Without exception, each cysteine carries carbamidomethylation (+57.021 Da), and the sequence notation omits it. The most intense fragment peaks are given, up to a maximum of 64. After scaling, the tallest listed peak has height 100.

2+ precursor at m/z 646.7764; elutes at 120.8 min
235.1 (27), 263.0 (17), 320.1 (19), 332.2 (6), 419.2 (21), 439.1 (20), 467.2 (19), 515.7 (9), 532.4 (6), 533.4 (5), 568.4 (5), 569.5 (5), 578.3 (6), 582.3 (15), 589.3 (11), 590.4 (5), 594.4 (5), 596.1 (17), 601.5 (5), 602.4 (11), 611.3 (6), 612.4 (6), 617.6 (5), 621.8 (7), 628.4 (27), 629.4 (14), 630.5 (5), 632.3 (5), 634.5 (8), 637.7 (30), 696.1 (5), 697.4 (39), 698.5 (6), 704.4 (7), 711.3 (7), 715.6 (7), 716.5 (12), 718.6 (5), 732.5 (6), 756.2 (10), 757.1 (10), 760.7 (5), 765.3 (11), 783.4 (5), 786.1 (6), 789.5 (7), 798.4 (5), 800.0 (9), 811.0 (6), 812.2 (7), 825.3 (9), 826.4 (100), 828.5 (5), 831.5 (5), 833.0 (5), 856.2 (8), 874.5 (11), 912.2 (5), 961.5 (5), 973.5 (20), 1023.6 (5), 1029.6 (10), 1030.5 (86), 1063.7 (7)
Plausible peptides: {"DFGFEDYSFR(+10.01)": 0.99}
Modified residues: a heavy SILAC label on R10
Molecular formula: C54[13C]6H75N9[15N]4O19
Mass error: -0.2 ppm
Backbone bonds with an ion: 8 of 9
Measured neutral mass: 1291.538 Da
Order not shown by the fragments: F9-R10
Peak labels: 332.2 -> y2, 419.2 -> y3, 582.3 -> y4, 697.4 -> y5, 826.4 -> y6, 973.5 -> y7, 1030.5 -> y8, 515.7 -> y8^2+, 589.3 -> y9^2+, 263.0 -> b2, 320.1 -> b3, 467.2 -> b4, 596.1 -> b5, 711.3 -> b6, 874.5 -> b7, 961.5 -> b8, 578.3 -> b5-H2O, 235.1 -> a2, 637.7 -> precursor-H2O^2+, 698.5 -> y5 13C

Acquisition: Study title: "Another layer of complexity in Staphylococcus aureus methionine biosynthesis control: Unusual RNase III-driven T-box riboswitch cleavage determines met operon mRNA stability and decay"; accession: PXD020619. Organism: Staphylococcus aureus subsp. aureus str. Newman. Proteins were cut into peptides with trypsin. Note that fragmentation was by CID. MS2 resolution: low (0.5 m/z tolerance).